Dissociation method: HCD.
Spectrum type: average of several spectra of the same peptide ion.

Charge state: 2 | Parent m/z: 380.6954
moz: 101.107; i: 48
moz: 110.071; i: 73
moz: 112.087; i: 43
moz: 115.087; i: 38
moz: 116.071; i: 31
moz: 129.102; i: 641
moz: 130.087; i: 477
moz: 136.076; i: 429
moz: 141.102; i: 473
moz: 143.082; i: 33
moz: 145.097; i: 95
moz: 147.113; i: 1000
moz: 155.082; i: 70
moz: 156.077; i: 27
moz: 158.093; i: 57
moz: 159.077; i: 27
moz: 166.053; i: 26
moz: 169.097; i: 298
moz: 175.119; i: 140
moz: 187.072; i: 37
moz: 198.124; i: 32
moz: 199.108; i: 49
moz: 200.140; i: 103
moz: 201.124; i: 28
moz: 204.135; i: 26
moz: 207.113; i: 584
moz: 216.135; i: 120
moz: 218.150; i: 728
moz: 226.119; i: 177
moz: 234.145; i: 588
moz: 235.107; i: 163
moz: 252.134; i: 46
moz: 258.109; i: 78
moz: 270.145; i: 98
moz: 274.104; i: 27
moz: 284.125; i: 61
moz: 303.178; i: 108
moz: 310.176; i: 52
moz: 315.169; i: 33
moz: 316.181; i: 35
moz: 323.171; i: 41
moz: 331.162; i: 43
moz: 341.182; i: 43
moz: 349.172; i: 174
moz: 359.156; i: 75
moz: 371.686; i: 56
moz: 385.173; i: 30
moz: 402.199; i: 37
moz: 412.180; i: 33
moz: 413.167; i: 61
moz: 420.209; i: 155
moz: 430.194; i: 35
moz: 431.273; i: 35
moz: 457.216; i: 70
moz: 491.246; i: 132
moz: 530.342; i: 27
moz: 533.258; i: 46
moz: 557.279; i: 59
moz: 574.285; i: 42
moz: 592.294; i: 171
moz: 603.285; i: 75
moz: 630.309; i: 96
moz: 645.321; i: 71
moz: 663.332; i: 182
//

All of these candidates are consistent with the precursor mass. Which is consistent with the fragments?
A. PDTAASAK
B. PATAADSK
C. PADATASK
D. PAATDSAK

B, peptide PATAADSK.

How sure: very strong
Assignments:
y1+: 147.113
y2+: 234.145
y3+: 349.172
y4+: 420.209
y5+: 491.246
y6+: 592.294
y7+: 663.332
b2+: 169.097
b3+: 270.145
b4+: 341.182
y1-H2O+: 129.102
y1-NH3+: 130.087
y2-H2O+: 216.135
y3-H2O+: 331.162
y4-H2O+: 402.199
y6-H2O+: 574.285
y7-H2O+: 645.321
b3-H2O+: 252.134
b4-H2O+: 323.171
a2+: 141.102
int AA-CO: 115.087
int AA: 143.082
int AD-CO: 159.077
int AD: 187.072
int AAD: 258.109
int ADS: 274.104
int ATAA: 315.169
int TAAD: 359.156
imm(K): 101.107